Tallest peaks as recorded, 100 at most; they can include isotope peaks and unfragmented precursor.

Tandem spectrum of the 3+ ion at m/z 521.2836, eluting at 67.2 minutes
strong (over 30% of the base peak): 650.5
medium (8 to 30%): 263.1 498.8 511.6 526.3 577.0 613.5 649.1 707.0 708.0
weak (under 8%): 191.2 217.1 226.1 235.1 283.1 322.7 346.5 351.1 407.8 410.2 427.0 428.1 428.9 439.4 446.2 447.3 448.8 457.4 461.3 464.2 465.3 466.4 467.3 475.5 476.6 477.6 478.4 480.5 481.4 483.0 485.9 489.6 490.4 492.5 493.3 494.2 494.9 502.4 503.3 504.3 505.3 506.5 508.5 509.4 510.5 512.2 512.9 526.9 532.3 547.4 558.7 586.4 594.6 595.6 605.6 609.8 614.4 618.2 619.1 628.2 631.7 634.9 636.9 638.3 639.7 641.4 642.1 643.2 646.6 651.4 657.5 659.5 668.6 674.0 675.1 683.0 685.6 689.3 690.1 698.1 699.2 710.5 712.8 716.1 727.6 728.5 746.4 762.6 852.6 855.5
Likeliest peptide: FDFTPVGK[Carbamidomethyl]PANIAK, probability 0.75
Labelled peaks:
* 613.5 = y(6)
* 855.5 = y(8)
* 526.3 = y(10)^2+
* 577.0 = y(11)^2+
* 650.5 = y(12)^2+
* 708.0 = y(13)^2+
* 263.1 = b(2)
* 410.2 = b(3)
* 493.3 = b(4)-H2O
* 235.1 = a(2)
* 494.2 = b(4)-H2O M+1
* 614.4 = y(6) M+1

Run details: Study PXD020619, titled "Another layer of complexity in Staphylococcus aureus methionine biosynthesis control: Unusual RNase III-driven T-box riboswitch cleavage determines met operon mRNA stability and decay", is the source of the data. Sample: Staphylococcus aureus subsp. aureus str. Newman. Conditions of this sample: strain: Newman; material: cells; medium: chemically defined medium without methionine; treatment: methionine addition after methionine deprivation; dose: 10 mM methionine; time: 240 min after methionine addition; method: Orbitrap Elite, label-free. The protein sample was treated with trypsin for digestion. Which fragmentation method? CID. MS2 resolution: low (0.5 m/z tolerance).